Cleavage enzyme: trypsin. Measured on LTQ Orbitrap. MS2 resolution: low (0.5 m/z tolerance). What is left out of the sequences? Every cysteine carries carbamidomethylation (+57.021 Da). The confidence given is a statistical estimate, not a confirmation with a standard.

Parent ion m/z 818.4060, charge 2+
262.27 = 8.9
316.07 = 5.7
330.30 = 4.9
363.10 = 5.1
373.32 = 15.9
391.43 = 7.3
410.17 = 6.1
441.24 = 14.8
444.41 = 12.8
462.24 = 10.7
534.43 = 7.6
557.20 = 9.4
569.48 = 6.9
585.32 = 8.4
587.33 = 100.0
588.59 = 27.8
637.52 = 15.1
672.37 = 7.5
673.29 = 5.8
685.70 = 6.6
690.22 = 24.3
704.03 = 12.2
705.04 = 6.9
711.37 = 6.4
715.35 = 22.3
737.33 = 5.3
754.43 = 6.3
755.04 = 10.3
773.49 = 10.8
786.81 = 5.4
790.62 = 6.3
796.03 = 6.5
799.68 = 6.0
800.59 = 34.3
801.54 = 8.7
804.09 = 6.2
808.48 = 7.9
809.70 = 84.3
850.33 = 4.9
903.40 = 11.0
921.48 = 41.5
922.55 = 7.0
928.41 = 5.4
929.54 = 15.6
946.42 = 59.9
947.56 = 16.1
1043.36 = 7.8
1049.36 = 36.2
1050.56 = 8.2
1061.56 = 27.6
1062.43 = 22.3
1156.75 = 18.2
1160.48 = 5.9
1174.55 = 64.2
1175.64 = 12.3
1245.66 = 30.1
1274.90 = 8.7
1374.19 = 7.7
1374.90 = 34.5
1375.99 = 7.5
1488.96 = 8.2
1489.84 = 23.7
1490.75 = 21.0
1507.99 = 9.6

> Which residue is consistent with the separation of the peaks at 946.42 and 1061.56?
Observed difference: 115.14. Matching residue: aspartate (D). Residue mass: 115.03.

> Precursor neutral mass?
Subtract 1.00728 from the m/z and multiply the result by 2: 1634.797 Da.

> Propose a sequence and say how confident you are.
GASFVIDCAKPVEDK (confidence 0.99)

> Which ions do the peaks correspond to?
- 262.27: y2
- 391.43: y3
- 587.33: y5
- 715.35: y6
- 946.42: y8
- 1061.56: y9
- 1174.55: y10
- 637.52: y11^2+
- 1507.99: y13
- 754.43: y13^2+
- 363.10: b4
- 462.24: b5
- 690.22: b7
- 850.33: b8
- 921.48: b9
- 1049.36: b10
- 1245.66: b12
- 1374.90: b13
- 373.32: y3-18
- 569.48: y5-18
- 928.41: y8-18
- 929.54: y8-17
- 444.41: b5-18
- 557.20: b6-18
- 672.37: b7-18
- 903.40: b9-18
- 1489.84: b14 or y13-18
- 809.70: precursor-18^2+
- 922.55: b9 isotope
- 947.56: y8 isotope
- 1050.56: b10 isotope
- 1062.43: y9 isotope
- 1175.64: y10 isotope
- 1375.99: b13 isotope

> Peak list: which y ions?
y2, y3, y5, y6, y8, y9, y10, y11 and y13.

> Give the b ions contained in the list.
b4, b5, b7, b8, b9, b10, b12 and b13.